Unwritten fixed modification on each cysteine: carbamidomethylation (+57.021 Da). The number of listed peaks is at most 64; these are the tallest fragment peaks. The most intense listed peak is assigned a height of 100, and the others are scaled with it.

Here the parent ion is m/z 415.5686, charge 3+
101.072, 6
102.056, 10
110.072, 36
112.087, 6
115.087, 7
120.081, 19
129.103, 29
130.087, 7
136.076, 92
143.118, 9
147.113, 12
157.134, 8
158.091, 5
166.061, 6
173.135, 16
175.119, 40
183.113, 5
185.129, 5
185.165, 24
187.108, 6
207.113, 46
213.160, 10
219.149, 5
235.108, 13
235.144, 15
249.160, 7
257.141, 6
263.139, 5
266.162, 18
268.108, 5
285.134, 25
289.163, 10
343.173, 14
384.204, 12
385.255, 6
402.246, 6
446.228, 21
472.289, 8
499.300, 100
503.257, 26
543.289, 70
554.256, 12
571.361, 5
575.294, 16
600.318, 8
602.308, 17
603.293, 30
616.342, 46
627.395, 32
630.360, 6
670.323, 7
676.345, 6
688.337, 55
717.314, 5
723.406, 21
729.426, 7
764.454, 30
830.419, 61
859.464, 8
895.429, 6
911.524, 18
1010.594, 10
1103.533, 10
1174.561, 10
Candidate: AYVFHKPIGGR
Chance of being right: 99%
Other possibilities: n/a
Modifications: none
Elemental formula: C59H89N17O13
Monoisotopic mass: 1243.6826 Da
Stretches of unproven order: A1-Y2
Ion assignments:
110.072 → Imm-H
112.087 → Imm-R-NH3
120.081 → Imm-F
136.076 → Imm-Y
158.091 → y1-NH3
175.119 → y1
207.113 → a2
235.108 → b2
289.163 → y3
384.204 → internal VFH
402.246 → y4
499.300 → y5
627.395 → y6
764.454 → y7
911.524 → y8
1010.594 → y9

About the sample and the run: This one is from Trypanosoma brucei. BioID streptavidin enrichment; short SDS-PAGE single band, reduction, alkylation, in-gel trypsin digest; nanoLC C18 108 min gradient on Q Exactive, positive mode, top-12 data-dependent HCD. Recorded for this sample: material: cells; time: bloodstream form. Digested with trypsin. The experiment used Q Exactive as its mass spectrometer. Fragment peaks have been charge-reduced to 1+ wherever their charge could be determined.